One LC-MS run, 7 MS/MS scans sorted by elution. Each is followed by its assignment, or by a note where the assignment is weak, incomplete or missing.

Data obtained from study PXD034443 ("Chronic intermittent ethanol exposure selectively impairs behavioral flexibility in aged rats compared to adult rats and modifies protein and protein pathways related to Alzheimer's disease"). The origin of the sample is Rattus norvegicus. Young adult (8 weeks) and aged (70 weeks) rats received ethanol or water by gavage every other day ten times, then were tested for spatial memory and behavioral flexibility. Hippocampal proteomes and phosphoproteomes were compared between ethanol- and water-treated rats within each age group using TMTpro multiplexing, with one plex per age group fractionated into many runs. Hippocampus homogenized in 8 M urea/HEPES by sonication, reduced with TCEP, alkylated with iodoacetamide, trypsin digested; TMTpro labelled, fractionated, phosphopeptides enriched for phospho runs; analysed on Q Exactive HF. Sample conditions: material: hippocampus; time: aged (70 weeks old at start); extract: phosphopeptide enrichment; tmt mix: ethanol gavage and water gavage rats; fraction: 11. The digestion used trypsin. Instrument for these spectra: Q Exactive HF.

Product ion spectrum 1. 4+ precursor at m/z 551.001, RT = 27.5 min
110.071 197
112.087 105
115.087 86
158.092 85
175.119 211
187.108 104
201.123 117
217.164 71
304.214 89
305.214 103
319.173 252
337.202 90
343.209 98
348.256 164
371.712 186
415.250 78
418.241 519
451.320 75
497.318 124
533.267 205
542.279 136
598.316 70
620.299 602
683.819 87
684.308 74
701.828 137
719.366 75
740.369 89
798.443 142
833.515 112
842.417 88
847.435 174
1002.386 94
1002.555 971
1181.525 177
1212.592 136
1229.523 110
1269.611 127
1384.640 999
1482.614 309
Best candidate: [TMTpro]-RHST[Phospho]EGEEGDVSDVGSR (80%) or [TMTpro]-RHS[Phospho]TEGEEGDVSDVGSR (20%)
Annotated peaks for the leading candidate:
ion	m/z
b10-H3PO4	1384.64
y6	620.30
y4	418.24
b10	1482.61
y3	319.17
y1	175.12
y5	533.27
H immonium	110.07
b7	1181.53
b7-H3PO4^2	542.28
b8-H3PO4	1212.59
b9-H3PO4	1269.61
R-NH3 immonium	112.09
int(VS)	187.11
cleaved tag	305.21
b3^2	343.21
y1-NH3	158.09
y7	719.37

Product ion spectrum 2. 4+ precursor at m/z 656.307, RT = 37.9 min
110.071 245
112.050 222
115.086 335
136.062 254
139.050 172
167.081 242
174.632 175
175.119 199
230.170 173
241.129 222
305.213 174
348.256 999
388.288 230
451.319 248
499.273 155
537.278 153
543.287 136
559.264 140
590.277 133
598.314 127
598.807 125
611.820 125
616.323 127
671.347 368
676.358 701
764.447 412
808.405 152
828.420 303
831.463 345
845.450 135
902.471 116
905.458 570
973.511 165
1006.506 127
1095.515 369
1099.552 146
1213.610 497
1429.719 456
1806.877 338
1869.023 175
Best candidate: [TMTpro]-AERTS[Phospho]PS[Phospho]PPTQTPHQEAAPR (80%) or [TMTpro]-AERT[Phospho]SPS[Phospho]PPTQTPHQEAAPR (10%)
Annotated peaks for the leading candidate:
ion	m/z
a1	348.26
y8	905.46
y13	1429.72
b7-H3PO4	1095.52
y6	671.35
b5-H3PO4	831.46
H immonium	110.07
y1	175.12
cleaved tag	305.21
y7	808.41
y5	543.29
y9	1006.51

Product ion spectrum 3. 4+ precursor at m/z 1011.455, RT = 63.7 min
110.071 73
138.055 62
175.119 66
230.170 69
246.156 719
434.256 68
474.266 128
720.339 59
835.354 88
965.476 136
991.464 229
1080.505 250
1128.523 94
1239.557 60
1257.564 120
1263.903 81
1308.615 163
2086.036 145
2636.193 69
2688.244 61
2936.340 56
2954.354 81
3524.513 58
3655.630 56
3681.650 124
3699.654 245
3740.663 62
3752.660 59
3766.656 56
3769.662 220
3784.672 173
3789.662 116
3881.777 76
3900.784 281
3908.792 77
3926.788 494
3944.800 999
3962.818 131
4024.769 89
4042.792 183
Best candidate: [TMTpro]-EGEAAGGDHETES[Phospho]TSDK[TMTpro]ETDIDDRYGDLDAR (30%) or [TMTpro]-EGEAAGGDHETESTS[Phospho]DK[TMTpro]ETDIDDRYGDLDAR (30%) or [TMTpro]-EGEAAGGDHETEST[Phospho]SDK[TMTpro]ETDIDDRYGDLDAR (15%) or [TMTpro]-EGEAAGGDHET[Phospho]ESTSDK[TMTpro]ETDIDDRYGDLDAR (10%)
Annotated peaks for the leading candidate:
ion	m/z
y2	246.16
y9	1080.51
b29-H3PO4	3699.65
b8	991.46
p	4042.79
y11	1308.62
y15	2086.04
y8	965.48
y4	474.27
b10	1257.56
b9	1128.52
y23-H3PO4	2954.35
H immonium	110.07
b1	434.26
y1	175.12
y21-H3PO4	2688.24
b10-H2O	1239.56

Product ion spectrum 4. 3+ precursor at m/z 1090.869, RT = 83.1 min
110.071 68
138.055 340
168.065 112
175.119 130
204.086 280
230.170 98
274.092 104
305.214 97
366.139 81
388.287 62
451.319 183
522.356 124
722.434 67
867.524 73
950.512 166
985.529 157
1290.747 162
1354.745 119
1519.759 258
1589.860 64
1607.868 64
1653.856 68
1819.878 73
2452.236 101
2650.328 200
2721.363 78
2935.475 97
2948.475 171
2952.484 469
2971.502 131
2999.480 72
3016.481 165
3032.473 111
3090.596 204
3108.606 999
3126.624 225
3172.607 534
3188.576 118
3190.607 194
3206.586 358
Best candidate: [TMTpro]-M[Oxidation]APT[Phospho]PIPTRSPSDSSTASTPITEQIER (40%) or [TMTpro]-M[Oxidation]APTPIPTRS[Phospho]PSDSSTASTPITEQIER (15%)
Annotated peaks for the leading candidate:
ion	m/z
y14	1519.76
y25-H3PO4	2650.33
y8	985.53
y1	175.12
b10-H3PO4	1354.75
b26-CH4SO	3032.47
y23-H2O	2452.24
cleaved tag	305.21
y26-H3PO4	2721.36
b13-H3PO4	1653.86

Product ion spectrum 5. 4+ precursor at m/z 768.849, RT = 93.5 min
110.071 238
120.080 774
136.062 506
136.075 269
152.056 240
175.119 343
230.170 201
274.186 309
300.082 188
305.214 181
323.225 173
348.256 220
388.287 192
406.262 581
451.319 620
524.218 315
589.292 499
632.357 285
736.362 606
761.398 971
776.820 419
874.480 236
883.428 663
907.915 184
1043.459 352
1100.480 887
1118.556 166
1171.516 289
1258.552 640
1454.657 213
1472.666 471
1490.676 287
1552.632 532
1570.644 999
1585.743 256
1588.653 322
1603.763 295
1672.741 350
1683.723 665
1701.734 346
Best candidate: [TMTpro]-ES[Phospho]DRSHSGSSSSLLSAGC[Carbamidomethyl]FFGEEVR (40%) or [TMTpro]-ESDRS[Phospho]HSGSSSSLLSAGC[Carbamidomethyl]FFGEEVR (15%) or [TMTpro]-ESDRSHS[Phospho]GSSSSLLSAGC[Carbamidomethyl]FFGEEVR (10%) or [TMTpro]-ESDRSHSGS[Phospho]SSSLLSAGC[Carbamidomethyl]FFGEEVR (10%)
Annotated peaks for the leading candidate:
ion	m/z
b12-H2O	1570.64
y9	1100.48
F immonium	120.08
b13-H2O	1683.72
y7	883.43
y11	1258.55
y6	736.36
a1	406.26
y5	589.29
y8	1043.46
b13	1701.73
y1	175.12
b12	1588.65
y2	274.19
b13-H3PO4	1603.76
y10	1171.52
b12-H3PO4	1490.68
H immonium	110.07
b14^2	907.92
cleaved tag	305.21

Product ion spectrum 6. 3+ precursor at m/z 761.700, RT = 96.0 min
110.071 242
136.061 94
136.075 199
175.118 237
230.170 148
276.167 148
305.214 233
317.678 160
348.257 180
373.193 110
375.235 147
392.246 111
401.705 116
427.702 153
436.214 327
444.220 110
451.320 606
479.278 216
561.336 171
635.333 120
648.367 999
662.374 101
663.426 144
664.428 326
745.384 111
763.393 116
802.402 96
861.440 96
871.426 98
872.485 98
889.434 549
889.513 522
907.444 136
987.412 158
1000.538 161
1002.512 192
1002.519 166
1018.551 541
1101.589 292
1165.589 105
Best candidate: [TMTpro]-SSS[Phospho]SQGSLM[Oxidation]EQISSVVTR (55%) or [TMTpro]-SSSS[Phospho]QGSLM[Oxidation]EQISSVVTR (35%)
Annotated peaks for the leading candidate:
ion	m/z
y6	648.37
y9	1018.55
y8	889.51
y10-CH4SO	1101.59
y1	175.12
cleaved tag	305.21
b2	479.28
y5	561.34
y9-H2O	1000.54
b7-H2O	987.41
y2	276.17
y3	375.24
b7-H3PO4	907.44
b4-H3PO4	635.33
b5-H3PO4	763.39
b1	392.25
y10	1165.59
y8-NH3	872.49

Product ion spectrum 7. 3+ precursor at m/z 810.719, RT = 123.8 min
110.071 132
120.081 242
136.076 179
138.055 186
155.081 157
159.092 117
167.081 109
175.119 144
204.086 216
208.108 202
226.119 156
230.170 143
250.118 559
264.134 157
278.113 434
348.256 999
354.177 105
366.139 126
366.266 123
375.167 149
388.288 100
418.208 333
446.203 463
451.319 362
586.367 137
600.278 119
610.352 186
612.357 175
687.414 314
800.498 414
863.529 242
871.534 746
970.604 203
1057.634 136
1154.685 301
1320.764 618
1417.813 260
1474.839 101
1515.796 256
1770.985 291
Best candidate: [Acetyl]-SS[Phospho]PPAPGAAGPPS[Phospho]PSVALTNLALR (70%) or [Acetyl]-S[Phospho]SPPAPGAAGPPS[Phospho]PSVALTNLALR (30%)
Annotated peaks for the leading candidate:
ion	m/z
y8	871.53
y13-H3PO4	1320.76
y7	800.50
y6	687.41
y11	1154.69
y19-H3PO4	1770.99
y14-H3PO4	1417.81
y14	1515.80
y9	970.60
y12-H3PO4^2	612.36
int(APG)	226.12
y1	175.12
y5	586.37
y10	1057.63
int(PGAAG)	354.18
y15-H3PO4	1474.84